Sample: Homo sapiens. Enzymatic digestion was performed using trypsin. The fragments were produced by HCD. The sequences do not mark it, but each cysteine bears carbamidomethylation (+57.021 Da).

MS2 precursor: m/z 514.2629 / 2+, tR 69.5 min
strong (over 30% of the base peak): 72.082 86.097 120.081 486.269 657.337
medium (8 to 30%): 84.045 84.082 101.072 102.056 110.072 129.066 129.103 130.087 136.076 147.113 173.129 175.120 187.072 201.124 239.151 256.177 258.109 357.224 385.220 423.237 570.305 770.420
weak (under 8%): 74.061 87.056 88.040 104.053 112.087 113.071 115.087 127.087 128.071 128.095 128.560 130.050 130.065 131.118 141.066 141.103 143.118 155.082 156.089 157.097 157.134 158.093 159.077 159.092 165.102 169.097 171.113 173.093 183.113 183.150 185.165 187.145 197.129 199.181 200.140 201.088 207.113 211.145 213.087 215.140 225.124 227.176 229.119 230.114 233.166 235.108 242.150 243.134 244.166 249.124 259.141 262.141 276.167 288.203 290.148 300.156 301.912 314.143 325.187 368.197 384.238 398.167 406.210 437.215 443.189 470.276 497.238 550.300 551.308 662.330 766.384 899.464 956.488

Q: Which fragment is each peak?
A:
175.120	y1
276.167	y2
423.237	y3
570.305	y4
657.337	y5
770.420	y6
899.464	y7
956.488	y8
129.066	b2
258.109	b3
158.093	y1-NH3
259.141	y2-NH3
406.210	y3-NH3
101.072	a2
230.114	a3
300.156	internal-GEL
74.061	T immonium
84.045	E-H2O immonium
86.097	L/I immonium
102.056	E immonium
112.087	R-NH3 immonium
120.081	F immonium

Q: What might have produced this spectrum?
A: AGELSFFTR - very high, 99%

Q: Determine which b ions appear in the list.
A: b2 and b3.

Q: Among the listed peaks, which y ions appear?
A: y1, y2, y3, y4, y5, y6, y7 and y8.

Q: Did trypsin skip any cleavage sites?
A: None present.